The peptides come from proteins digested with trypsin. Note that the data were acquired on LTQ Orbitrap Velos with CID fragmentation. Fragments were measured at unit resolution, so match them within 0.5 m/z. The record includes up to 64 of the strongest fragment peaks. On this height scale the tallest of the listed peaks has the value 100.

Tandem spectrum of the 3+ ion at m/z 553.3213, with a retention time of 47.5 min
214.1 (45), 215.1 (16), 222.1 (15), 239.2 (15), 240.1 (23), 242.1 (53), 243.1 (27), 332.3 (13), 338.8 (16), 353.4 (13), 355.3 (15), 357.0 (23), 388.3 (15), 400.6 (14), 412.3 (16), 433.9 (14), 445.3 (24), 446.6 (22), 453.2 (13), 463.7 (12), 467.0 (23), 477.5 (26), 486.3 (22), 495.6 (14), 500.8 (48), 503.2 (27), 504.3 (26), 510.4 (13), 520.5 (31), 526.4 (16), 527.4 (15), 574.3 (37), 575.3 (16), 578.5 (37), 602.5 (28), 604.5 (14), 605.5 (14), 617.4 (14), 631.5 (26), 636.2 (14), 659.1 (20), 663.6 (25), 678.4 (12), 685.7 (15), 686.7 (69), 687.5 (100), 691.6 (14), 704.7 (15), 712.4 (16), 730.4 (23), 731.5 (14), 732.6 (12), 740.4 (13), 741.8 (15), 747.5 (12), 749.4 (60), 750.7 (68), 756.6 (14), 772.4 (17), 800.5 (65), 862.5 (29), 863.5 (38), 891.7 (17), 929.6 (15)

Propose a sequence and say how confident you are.
SAKTDVQKLLEIGQK 0.99

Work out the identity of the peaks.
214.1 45 ?
215.1 16 ?
222.1 15 ?
239.2 15 ?
240.1 23 ?
242.1 53 ?
243.1 27 ?
332.3 13 y(3)
338.8 16 ?
353.4 13 ?
355.3 15 ?
357.0 23 ?
388.3 15 b(4)
400.6 14 ?
412.3 16 ?
433.9 14 ?
445.3 24 y(4)
446.6 22 ?
453.2 13 ?
463.7 12 ?
467.0 23 ?
477.5 26 b(9)-H2O++
486.3 22 b(9)++ or b(5)-NH3
495.6 14 ?
500.8 48 y(13)+++
503.2 27 b(5)
504.3 26 ?
510.4 13 ?
520.5 31 ?
526.4 16 ?
527.4 15 ?
574.3 37 y(5)
575.3 16 y(5) isotope
578.5 37 y(10)++
602.5 28 ?
604.5 14 ?
605.5 14 ?
617.4 14 ?
631.5 26 ?
636.2 14 ?
659.1 20 ?
663.6 25 ?
678.4 12 ?
685.7 15 ?
686.7 69 y(12)++
687.5 100 y(6)
691.6 14 ?
704.7 15 ?
712.4 16 b(7)-H2O
730.4 23 b(7)
731.5 14 b(7) isotope
732.6 12 ?
740.4 13 ?
741.8 15 ?
747.5 12 ?
749.4 60 ?
750.7 68 y(13)++
756.6 14 b(14)++
772.4 17 ?
800.5 65 y(7)
862.5 29 ?
863.5 38 ?
891.7 17 ?
929.6 15 ?